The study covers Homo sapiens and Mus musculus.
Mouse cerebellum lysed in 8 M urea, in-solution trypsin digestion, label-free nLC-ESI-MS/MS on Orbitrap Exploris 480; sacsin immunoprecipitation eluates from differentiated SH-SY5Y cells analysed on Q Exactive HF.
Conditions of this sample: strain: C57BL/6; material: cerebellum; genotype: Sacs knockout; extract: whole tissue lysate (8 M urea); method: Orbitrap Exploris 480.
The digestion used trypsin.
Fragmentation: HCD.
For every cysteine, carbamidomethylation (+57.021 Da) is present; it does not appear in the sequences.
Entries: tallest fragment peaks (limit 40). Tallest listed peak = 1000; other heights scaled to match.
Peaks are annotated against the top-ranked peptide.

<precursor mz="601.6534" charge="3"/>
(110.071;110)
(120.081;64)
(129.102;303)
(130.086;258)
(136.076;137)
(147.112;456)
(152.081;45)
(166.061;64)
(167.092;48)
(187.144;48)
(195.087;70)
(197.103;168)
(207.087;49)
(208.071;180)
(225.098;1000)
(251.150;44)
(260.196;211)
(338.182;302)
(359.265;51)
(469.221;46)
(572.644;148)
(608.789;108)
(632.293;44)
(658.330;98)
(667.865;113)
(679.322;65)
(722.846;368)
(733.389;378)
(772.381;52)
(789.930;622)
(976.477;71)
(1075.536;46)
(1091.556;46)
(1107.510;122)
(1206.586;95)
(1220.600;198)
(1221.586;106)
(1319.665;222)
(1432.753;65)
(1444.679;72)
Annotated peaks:
110.071,imm H
129.102,y1-H2O
130.086,y1-NH3
136.076,imm Y
147.112,y1
197.103,a2
207.087,b2-H2O
225.098,b2
251.150,int HL
260.196,y2
338.182,b3
359.265,y3
469.221,b4
572.644,y14^3+
608.789,b10^2+
658.330,b11^2+
667.865,y11^2+
722.846,b12^2+
733.389,y12^2+
772.381,b13^2+
789.930,y13^2+
1444.679,b12
Best hit: SHLMYAVREEVEVLK (prob. 0.99)
Formula: C80H131N21O24S
Monoisotopic mass: 1801.9397 Da
Error: -0.7 ppm
Explained intensity: 76%
Precursor neutral mass: 1801.938 Da
Residues the ladder does not order: Y5-E10